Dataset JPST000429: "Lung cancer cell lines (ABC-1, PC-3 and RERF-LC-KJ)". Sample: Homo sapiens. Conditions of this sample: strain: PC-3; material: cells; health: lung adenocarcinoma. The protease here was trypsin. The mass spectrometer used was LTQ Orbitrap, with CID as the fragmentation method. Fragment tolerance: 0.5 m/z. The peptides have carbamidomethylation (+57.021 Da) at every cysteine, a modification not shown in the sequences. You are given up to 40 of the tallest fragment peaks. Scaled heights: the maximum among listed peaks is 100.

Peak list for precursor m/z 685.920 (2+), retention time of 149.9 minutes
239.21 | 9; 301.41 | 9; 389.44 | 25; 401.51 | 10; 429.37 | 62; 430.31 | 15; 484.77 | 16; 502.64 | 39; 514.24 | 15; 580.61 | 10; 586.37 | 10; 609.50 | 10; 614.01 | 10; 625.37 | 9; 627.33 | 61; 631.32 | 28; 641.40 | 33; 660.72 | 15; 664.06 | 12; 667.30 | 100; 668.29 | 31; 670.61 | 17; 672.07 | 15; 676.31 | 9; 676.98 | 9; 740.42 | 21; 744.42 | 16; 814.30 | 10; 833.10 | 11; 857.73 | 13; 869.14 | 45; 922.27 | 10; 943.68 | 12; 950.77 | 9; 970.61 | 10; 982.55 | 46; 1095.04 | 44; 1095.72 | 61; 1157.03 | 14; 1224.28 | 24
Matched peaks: y3 +IEK = 389.44, y5 +EI = 631.32, y6 +I = 744.42, y7 +I = 857.73, y7²⁺ = 429.37, y8 +I = 970.61, b4 = 514.24, b5 +I = 627.33, b6 +I = 740.42, b8 +EI = 982.55, b9 +I = 1095.72, precursor-H2O²⁺ = 676.98
Interpretation: [+43.0058]-MIIIIIEIIEK (90%)
Modified residues: carbamylation on the N-terminus
Formula: C64H115N13O17S
Bonds covered: 6 of 10
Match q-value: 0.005
Protein match: Plectin (PLEC, Q15149)
Position in protein: 3755-3765
Organism: Homo sapiens
Measured neutral mass: 1369.825 Da
Order not shown by the fragments: M1-I3, E7-I8, E10-K11